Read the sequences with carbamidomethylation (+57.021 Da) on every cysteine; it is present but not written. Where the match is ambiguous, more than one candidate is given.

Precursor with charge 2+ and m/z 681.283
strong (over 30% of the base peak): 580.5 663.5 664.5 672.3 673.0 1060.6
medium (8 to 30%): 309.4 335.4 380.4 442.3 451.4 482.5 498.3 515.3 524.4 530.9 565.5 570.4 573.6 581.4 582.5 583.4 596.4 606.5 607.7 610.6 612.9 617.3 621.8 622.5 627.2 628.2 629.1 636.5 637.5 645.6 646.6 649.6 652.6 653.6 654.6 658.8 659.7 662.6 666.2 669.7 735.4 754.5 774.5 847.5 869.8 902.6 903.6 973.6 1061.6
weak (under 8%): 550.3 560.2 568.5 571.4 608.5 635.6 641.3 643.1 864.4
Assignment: SDVSAQM[Oxidation]EYCR (90%)
Modifications: oxidation on M7
Formula: C53H84N16O22S2
Calculated mass: 1360.5388 Da
Bonds covered: 8 of 10
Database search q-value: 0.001
Species: Homo sapiens
Annotated peaks: 335.4 y2+ | 442.3 b5-H2O+ | 498.3 y3+ | 530.9 y8++ | 570.4 b6-H2O+ | 580.5 y9++ | 672.3 precursor-H2O++ | 735.4 b7+ | 774.5 y5+ | 847.5 b8-NH3+ | 864.4 b8+ | 902.6 y6+ | 903.6 y6+ iso1 | 973.6 y7+ | 1060.6 y8+ | 1061.6 y8+ iso1

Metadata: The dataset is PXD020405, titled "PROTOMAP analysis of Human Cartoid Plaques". The sample analysed here came from Homo sapiens. Digestion enzyme: trypsin. Fragmentation technique: CID. Expect fragment mass errors of up to 0.5 m/z.